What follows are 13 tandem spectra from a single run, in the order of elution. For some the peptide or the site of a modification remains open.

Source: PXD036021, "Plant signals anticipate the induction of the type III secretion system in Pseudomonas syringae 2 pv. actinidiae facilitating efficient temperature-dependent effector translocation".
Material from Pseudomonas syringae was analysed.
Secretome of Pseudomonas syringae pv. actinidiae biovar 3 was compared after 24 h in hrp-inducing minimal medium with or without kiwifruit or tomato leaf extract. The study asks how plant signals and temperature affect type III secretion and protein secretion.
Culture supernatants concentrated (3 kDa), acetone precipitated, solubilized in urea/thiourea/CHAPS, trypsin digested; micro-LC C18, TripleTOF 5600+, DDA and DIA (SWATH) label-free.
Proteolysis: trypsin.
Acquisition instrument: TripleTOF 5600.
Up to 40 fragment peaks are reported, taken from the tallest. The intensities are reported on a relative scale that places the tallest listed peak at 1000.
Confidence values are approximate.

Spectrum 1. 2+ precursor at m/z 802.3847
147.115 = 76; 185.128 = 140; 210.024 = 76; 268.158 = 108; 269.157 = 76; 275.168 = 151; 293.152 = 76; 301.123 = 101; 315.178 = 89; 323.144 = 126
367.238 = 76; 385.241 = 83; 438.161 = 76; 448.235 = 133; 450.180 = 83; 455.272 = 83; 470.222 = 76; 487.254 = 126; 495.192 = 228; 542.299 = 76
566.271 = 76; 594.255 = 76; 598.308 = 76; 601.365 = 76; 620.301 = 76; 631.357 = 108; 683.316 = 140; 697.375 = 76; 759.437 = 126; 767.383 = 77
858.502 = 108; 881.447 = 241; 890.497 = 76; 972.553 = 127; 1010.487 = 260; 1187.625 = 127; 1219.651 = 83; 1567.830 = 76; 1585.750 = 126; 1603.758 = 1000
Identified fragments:
| m/z | ion |
|---|---|
| 147.115 | y1+ |
| 293.152 | y2-NH3+ |
| 438.161 | b4+ |
| 495.192 | b5+ |
| 594.255 | b6+ |
| 631.357 | y5+ |
| 881.447 | y7+ |
| 1010.487 | y8+ |
Assignment: [Gln->pyro-Glu]-QPNDGVESYALHYK
P(correct): 90%
Mass error: +14.6 ppm; Matched intensity: 22%; Backbone bonds with an ion: 6 of 13

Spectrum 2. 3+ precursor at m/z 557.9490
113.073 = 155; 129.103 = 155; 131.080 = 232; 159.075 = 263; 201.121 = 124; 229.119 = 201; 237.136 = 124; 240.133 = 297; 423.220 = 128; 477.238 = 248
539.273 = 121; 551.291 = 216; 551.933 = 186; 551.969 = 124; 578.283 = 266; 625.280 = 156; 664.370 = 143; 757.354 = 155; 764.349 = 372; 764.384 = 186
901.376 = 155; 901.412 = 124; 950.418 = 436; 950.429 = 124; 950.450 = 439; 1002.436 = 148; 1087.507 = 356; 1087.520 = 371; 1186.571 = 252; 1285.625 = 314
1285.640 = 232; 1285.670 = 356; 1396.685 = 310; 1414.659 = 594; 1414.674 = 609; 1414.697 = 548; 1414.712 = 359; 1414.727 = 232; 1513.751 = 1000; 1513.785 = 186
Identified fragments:
| m/z | ion |
|---|---|
| 129.103 | y1-H2O+ |
| 131.080 | a2+ |
| 159.075 | b2+ |
| 229.119 | internal VE |
| 237.136 | internal VH |
| 240.133 | b3-H2O+ |
| 477.238 | y5+ |
| 551.933 | prec-H2O+++ |
| 578.283 | y6+ |
| 764.349 | y7+ |
| 950.429 | y8+ |
| 1087.507 | y9+ |
| 1186.571 | y10+ |
| 1285.640 | y11+ |
| 1396.685 | b13+ |
| 1414.674 | y12+ |
| 1513.751 | y13+ |
Assignment: GTVEVVHWWTSGGEK
P(correct): 99%
Mass error: +11.9 ppm; Matched intensity: 48%; Backbone bonds with an ion: 10 of 14

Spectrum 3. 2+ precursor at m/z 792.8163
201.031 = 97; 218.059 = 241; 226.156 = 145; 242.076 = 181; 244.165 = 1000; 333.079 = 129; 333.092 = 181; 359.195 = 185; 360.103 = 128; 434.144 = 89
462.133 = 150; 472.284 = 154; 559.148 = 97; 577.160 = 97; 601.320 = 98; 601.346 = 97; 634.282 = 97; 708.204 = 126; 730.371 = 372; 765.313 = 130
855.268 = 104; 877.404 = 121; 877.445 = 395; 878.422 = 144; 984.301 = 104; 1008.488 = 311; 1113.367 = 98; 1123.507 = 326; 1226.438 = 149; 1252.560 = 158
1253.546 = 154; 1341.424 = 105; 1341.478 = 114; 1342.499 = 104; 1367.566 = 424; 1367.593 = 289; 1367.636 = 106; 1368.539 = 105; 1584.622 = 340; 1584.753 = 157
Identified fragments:
| m/z | ion |
|---|---|
| 218.059 | b2+ |
| 226.156 | y2-H2O+ |
| 244.165 | y2+ |
| 333.092 | b3+ |
| 359.195 | y3+ |
| 462.133 | b4+ |
| 472.284 | y4+ |
| 559.148 | b5-H2O+ |
| 577.160 | b5+ |
| 601.320 | y5+ |
| 708.204 | b6+ |
| 730.371 | y6+ |
| 855.268 | b7+ |
| 877.445 | y7+ |
| 984.301 | b8+ |
| 1008.488 | y8+ |
| 1113.367 | b9+ |
| 1123.507 | y9+ |
| 1226.438 | b10+ |
| 1252.560 | y10+ |
| 1341.478 | b11+ |
| 1367.566 | y11+ |
Assignment: GC[Carbamidomethyl]DEDMFEELDPK
P(correct): 99%
Mass error: +3.8 ppm; Matched intensity: 66%; Backbone bonds with an ion: 10 of 12

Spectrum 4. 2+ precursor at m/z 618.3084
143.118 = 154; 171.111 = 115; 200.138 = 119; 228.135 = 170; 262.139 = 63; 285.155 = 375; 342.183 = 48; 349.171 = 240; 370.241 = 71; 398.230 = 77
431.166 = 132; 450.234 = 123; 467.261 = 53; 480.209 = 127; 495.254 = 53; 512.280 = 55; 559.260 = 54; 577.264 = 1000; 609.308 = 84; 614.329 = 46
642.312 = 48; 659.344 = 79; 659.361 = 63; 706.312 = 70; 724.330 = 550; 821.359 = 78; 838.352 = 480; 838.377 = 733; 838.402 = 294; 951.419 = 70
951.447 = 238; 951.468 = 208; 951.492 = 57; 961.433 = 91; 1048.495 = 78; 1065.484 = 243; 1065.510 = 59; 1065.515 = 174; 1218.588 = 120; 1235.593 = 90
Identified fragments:
| m/z | ion |
|---|---|
| 143.118 | a2+ |
| 171.111 | b2+ |
| 200.138 | internal LN-CO |
| 228.135 | internal LN |
| 262.139 | y2+ |
| 285.155 | b3+ |
| 349.171 | y3+ |
| 480.209 | y4+ |
| 495.254 | b5-NH3+ |
| 512.280 | b5+ |
| 559.260 | y5-H2O+ |
| 577.264 | y5+ |
| 609.308 | prec-H2O++ |
| 642.312 | b6-NH3+ |
| 659.344 | b6+ |
| 706.312 | y6-H2O+ |
| 724.330 | y6+ |
| 821.359 | y7-NH3+ |
| 838.377 | y7+ |
| 951.468 | y8+ |
| 1065.510 | y9+ |
Assignment: GLNLNFPMSDK
P(correct): 99%
Mass error: +0.5 ppm; Matched intensity: 64%; Backbone bonds with an ion: 8 of 10

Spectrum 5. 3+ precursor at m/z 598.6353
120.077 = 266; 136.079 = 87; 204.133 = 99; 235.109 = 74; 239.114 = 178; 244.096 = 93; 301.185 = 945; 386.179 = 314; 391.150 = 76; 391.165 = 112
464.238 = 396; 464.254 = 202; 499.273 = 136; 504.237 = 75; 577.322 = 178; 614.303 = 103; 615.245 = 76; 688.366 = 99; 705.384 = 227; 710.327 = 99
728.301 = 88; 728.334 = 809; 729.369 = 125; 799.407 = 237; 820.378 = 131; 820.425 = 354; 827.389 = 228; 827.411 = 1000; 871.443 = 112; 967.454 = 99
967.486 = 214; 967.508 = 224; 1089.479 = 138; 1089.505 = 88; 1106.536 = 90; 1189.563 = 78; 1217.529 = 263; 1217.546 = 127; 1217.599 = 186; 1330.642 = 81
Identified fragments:
| m/z | ion |
|---|---|
| 136.079 | imm. Y |
| 204.133 | y2+ |
| 239.114 | b2+ |
| 301.185 | y3+ |
| 386.179 | b3+ |
| 464.254 | y4+ |
| 499.273 | b4+ |
| 614.303 | b5+ |
| 688.366 | y6-NH3+ |
| 705.384 | y6+ |
| 710.327 | b7-H2O+ |
| 728.334 | b7+ |
| 799.407 | a8+ |
| 820.425 | y7+ |
| 827.411 | b8+ |
| 967.486 | y8+ |
| 1089.505 | b10+ |
| 1106.536 | y10-NH3+ |
| 1189.563 | a11+ |
| 1217.546 | b11+ |
| 1330.642 | b12+ |
Assignment: THFIDGGVFDQIYPGK
P(correct): 99%
Mass error: +3.1 ppm; Matched intensity: 65%; Backbone bonds with an ion: 12 of 15

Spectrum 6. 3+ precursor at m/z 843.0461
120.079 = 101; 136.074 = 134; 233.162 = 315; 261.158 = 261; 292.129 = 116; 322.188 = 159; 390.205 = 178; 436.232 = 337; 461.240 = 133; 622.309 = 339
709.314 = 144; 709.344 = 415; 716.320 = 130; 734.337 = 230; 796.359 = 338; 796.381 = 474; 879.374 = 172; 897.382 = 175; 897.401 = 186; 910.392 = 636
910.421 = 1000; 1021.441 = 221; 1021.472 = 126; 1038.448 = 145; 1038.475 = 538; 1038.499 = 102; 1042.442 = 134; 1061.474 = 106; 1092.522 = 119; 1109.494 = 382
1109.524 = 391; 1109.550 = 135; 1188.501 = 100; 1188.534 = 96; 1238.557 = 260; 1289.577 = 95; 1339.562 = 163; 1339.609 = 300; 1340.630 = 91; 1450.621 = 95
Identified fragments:
| m/z | ion |
|---|---|
| 120.079 | imm. F |
| 136.074 | imm. Y |
| 233.162 | a2+ |
| 261.158 | b2+ |
| 292.129 | internal YQ |
| 322.188 | y2+ |
| 390.205 | b3+ |
| 436.232 | y3+ |
| 461.240 | b4+ |
| 622.309 | y4+ |
| 709.344 | y5+ |
| 716.320 | b7-H2O+ |
| 734.337 | b7+ |
| 796.381 | y6+ |
| 897.401 | b8+ |
| 910.421 | y7+ |
| 1021.441 | y8-NH3+ |
| 1038.475 | y8+ |
| 1042.442 | b9-H2O+ |
| 1109.524 | y9+ |
| 1188.534 | b10+ |
| 1238.557 | y10+ |
| 1289.577 | b11+ |
| 1339.609 | y11+ |
| 1450.621 | y12-NH3+ |
Assignment: LFEADGTYYQTEAQNSSWNFR
P(correct): 99%
Mass error: +3.0 ppm; Matched intensity: 69%; Backbone bonds with an ion: 15 of 20

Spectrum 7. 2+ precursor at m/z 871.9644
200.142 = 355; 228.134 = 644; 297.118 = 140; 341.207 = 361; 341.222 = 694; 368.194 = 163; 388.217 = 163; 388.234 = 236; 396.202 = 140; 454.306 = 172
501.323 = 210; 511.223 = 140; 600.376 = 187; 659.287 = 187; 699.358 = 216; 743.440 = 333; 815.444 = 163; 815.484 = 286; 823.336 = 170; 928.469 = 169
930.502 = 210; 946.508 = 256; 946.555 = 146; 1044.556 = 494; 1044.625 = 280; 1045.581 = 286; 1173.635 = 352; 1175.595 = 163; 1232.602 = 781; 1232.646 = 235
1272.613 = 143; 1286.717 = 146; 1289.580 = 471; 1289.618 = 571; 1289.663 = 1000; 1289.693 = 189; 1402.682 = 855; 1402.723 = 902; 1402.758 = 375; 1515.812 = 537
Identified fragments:
| m/z | ion |
|---|---|
| 200.142 | a2+ |
| 228.134 | b2+ |
| 341.222 | b3+ |
| 388.234 | y4+ |
| 454.306 | b4+ |
| 501.323 | y5+ |
| 600.376 | y6+ |
| 815.484 | y8+ |
| 928.469 | b9+ |
| 930.502 | y9+ |
| 1044.556 | y10+ |
| 1175.595 | y11+ |
| 1232.602 | y12+ |
| 1272.613 | y13-NH3+ |
| 1289.618 | y13+ |
| 1402.723 | y14+ |
| 1515.812 | y15+ |
Assignment: NLIIGGMNDNTVLGGVR
P(correct): 99%
Mass error: -0.1 ppm; Matched intensity: 50%; Backbone bonds with an ion: 11 of 16

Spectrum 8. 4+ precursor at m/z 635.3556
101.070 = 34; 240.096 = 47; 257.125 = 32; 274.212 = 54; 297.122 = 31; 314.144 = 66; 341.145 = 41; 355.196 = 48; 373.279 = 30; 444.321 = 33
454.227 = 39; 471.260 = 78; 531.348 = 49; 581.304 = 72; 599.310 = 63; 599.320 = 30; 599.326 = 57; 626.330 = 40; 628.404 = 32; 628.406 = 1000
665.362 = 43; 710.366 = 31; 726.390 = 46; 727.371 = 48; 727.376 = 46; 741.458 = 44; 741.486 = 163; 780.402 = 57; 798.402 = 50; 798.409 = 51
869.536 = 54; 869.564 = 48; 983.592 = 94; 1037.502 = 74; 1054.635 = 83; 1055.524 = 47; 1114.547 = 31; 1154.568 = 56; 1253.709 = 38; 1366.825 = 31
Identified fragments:
| m/z | ion |
|---|---|
| 101.070 | a1+ |
| 240.096 | b2-NH3+ |
| 257.125 | b2+ |
| 314.144 | internal QAN |
| 341.145 | b3-NH3+ |
| 355.196 | internal PSAV |
| 454.227 | b4-NH3+ |
| 471.260 | b4+ |
| 581.304 | b5-H2O+ |
| 599.310 | b5+ |
| 727.371 | b6+ |
| 780.402 | b7-H2O+ |
| 798.409 | b7+ |
| 1055.524 | b10-H2O+ |
Assignment: QQTLQQASTSILAQANQLPSAVLK
P(correct): 60%
Also possible: something unlisted [40%]

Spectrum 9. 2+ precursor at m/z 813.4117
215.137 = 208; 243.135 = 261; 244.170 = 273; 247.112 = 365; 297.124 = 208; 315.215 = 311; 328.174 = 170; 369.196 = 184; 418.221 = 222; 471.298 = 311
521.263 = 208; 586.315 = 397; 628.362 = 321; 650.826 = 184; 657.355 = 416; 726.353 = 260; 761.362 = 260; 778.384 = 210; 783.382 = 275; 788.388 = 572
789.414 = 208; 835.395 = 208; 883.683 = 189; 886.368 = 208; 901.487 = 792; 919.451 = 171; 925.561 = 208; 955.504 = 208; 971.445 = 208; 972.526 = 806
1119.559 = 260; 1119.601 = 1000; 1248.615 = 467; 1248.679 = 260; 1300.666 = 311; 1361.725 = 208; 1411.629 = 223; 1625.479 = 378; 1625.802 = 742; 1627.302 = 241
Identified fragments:
| m/z | ion |
|---|---|
| 243.135 | internal LE |
| 244.170 | y2+ |
| 247.112 | b2-H2O+ |
| 471.298 | y5+ |
| 586.315 | y6+ |
| 657.355 | y7+ |
| 788.388 | y8+ |
| 901.487 | y9+ |
| 955.504 | y10-NH3+ |
| 972.526 | y10+ |
| 1119.601 | y11+ |
| 1248.615 | y12+ |
| 1361.725 | y13+ |
Assignment: YTLEFALMADGVAPK
P(correct): 90%
Mass error: -5.1 ppm; Matched intensity: 47%; Backbone bonds with an ion: 10 of 14

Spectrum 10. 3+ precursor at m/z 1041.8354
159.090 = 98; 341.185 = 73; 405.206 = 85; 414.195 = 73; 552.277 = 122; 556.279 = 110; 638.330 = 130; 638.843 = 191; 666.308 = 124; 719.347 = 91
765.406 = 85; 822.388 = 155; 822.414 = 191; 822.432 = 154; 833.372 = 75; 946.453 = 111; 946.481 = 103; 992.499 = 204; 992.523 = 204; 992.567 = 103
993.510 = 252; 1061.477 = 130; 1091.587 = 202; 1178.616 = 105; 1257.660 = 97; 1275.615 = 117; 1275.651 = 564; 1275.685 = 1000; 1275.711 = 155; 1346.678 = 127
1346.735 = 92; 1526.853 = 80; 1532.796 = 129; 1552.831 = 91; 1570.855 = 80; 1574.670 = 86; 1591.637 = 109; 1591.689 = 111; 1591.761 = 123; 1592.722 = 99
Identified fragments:
| m/z | ion |
|---|---|
| 159.090 | imm. W |
| 405.206 | y5+ |
| 414.195 | internal IDQG |
| 552.277 | y6+ |
| 556.279 | b6+ |
| 638.330 | y14++ |
| 666.308 | y7+ |
| 719.347 | b7+ |
| 822.414 | y9+ |
| 833.372 | b8+ |
| 946.453 | b9+ |
| 992.523 | y11+ |
| 1061.477 | b10+ |
| 1091.587 | y12+ |
| 1178.616 | y13+ |
| 1257.660 | y14-H2O+ |
| 1275.615 | y25-H2O++ |
| 1275.685 | y14+ |
| 1532.796 | y16+ |
| 1574.670 | b15-NH3+ |
| 1591.689 | b15+ |
Assignment: AGVEAQYNIDQGDTEWAPSVGIGVNFGGGSK
P(correct): 90%
Mass error: +8.4 ppm; Matched intensity: 54%; Backbone bonds with an ion: 14 of 30

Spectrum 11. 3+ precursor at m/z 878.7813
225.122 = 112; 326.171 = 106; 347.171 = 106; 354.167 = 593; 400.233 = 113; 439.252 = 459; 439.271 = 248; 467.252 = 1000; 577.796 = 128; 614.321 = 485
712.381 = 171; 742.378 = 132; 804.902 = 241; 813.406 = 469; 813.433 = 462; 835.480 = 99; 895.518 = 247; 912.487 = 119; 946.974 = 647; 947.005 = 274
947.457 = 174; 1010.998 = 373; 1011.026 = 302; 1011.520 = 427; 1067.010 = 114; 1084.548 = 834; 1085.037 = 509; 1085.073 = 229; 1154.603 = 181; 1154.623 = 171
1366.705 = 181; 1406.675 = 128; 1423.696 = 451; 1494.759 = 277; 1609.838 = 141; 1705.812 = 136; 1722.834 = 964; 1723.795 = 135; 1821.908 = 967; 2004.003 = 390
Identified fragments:
| m/z | ion |
|---|---|
| 225.122 | b2+ |
| 326.171 | a3+ |
| 347.171 | internal FQA |
| 354.167 | b3+ |
| 400.233 | y4+ |
| 439.252 | y8-H2O++ |
| 467.252 | b4+ |
| 614.321 | b5+ |
| 742.378 | b6+ |
| 804.902 | y15++ |
| 813.406 | b7+ |
| 895.518 | y8+ |
| 912.487 | b8+ |
| 946.974 | y18++ |
| 1010.998 | y19++ |
| 1084.548 | y20++ |
| 1154.603 | y10+ |
| 1366.705 | y12+ |
| 1406.675 | y13-NH3+ |
| 1423.696 | y13+ |
| 1494.759 | y14+ |
| 1705.812 | y16-NH3+ |
| 1722.834 | y16+ |
| 1821.908 | y17+ |
| 2004.003 | y19-NH3+ |
Assignment: [Gln->pyro-Glu]-QLEIFQAVNNAGPDQMPELRPGAR
P(correct): 99%
Mass error: +7.6 ppm; Matched intensity: 73%; Backbone bonds with an ion: 14 of 23

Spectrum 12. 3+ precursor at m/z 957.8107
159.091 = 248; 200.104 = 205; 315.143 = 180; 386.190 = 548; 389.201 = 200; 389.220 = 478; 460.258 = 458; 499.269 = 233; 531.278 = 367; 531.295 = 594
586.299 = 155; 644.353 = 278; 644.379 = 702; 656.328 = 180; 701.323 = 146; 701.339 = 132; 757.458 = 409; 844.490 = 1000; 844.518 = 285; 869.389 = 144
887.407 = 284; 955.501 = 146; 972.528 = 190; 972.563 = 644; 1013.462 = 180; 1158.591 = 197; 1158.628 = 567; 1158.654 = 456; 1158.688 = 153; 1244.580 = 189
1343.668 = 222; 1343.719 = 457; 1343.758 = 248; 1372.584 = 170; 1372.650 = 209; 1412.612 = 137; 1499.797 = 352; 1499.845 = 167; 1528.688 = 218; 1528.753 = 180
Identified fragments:
| m/z | ion |
|---|---|
| 159.091 | imm. W |
| 200.104 | b2+ |
| 386.190 | b3+ |
| 389.220 | y4+ |
| 460.258 | y5+ |
| 499.269 | b4+ |
| 531.295 | y6+ |
| 586.299 | b5+ |
| 644.379 | y7+ |
| 701.323 | b6+ |
| 757.458 | y8+ |
| 844.490 | y9+ |
| 869.389 | b7-H2O+ |
| 887.407 | b7+ |
| 955.501 | y18-H2O++ |
| 972.563 | y10+ |
| 1158.628 | y11+ |
| 1343.719 | y13+ |
| 1372.584 | b11+ |
| 1412.612 | b12-NH3+ |
| 1499.797 | y15+ |
| 1528.688 | b13+ |
Assignment: AQWLSDWGNWQGVGQWQSIIAAGGQK
P(correct): 99%
Mass error: +7.5 ppm; Matched intensity: 67%; Backbone bonds with an ion: 16 of 25

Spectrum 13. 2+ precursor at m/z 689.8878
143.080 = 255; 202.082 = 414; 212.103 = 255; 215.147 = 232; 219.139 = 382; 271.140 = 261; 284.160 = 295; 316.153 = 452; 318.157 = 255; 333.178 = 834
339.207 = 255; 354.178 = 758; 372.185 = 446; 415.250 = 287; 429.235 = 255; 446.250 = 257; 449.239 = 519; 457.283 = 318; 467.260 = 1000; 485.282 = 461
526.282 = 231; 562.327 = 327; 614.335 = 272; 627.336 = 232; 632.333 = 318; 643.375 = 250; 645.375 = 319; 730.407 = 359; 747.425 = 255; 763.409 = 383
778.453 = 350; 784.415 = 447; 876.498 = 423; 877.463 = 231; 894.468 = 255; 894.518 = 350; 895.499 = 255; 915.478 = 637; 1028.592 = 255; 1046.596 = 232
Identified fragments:
| m/z | ion |
|---|---|
| 143.080 | b2+ |
| 202.082 | internal NS |
| 271.140 | b3+ |
| 316.153 | y3-NH3+ |
| 333.178 | y3+ |
| 354.178 | b4-H2O+ |
| 372.185 | b4+ |
| 429.235 | y4-NH3+ |
| 449.239 | internal TIFS |
| 467.260 | b5-H2O+ |
| 614.335 | b6-H2O+ |
| 632.333 | b6+ |
| 643.375 | y6-NH3+ |
| 730.407 | y7-NH3+ |
| 747.425 | y7+ |
| 876.498 | y8-H2O+ |
| 877.463 | y8-NH3+ |
| 915.478 | b9-H2O+ |
| 1028.592 | b10-H2O+ |
| 1046.596 | b10+ |
Assignment: AAQTIFSTLINSL
P(correct): 90%
Mass error: +7.7 ppm; Matched intensity: 58%; Backbone bonds with an ion: 5 of 12